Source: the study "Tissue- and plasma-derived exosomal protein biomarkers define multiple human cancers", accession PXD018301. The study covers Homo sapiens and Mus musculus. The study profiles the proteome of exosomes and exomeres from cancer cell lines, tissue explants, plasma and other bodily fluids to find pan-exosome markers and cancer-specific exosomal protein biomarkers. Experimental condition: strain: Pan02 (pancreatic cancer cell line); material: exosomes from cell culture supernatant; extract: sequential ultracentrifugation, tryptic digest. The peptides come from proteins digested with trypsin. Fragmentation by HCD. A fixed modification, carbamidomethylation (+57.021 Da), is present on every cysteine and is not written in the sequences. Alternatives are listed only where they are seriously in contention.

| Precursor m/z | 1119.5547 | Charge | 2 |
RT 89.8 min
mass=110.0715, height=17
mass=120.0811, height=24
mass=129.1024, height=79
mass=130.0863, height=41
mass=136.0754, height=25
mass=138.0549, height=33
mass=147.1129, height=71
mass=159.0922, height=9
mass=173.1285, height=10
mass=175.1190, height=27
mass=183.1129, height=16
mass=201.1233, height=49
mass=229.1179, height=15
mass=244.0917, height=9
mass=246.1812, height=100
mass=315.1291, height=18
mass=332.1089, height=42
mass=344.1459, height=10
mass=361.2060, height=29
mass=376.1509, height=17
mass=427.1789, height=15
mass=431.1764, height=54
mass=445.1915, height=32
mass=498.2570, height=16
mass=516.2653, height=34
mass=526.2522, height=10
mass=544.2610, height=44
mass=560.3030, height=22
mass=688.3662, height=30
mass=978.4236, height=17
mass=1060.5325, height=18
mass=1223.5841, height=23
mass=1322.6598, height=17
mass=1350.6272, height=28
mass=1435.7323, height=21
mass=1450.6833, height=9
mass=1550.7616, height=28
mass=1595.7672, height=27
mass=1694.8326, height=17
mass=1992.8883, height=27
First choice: VTDDLVCLVYRTDQAQDVK
Reliability: very high, 99%
Not ruled out: none close
Modified residues: only the fixed ones
Elemental formula: C95H156N26O34S
Precursor error: -2.2 ppm
Bond coverage: 13 of 18
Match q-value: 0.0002
Protein match: Signal recognition particle 9 kDa protein (Srp9, P49962)
Location: 42-60
Precursor neutral mass: 2237.095 Da
Peak assignments: y1-H2O+ 129.1024; y1-NH3+ 130.0863; immonium Y 136.0754; y1+ 147.1129; a2+ 173.1285; b2-H2O+ 183.1129; b2+ 201.1233; internal DL 229.1179; internal DQ 244.0917; y2+ 246.1812; internal DQA 315.1291; internal TDD 332.1089; internal DDL 344.1459; y3+ 361.2060; b4+ 431.1764; internal TDDL 445.1915; a5+ 516.2653; b5-H2O+ 526.2522; b5+ 544.2610; y5+ 560.3030; y6+ 688.3662; y9+ 1060.5325; y10+ 1223.5841; y11+ 1322.6598; b12+ 1435.7323; b13+ 1550.7616; y13+ 1595.7672; y14+ 1694.8326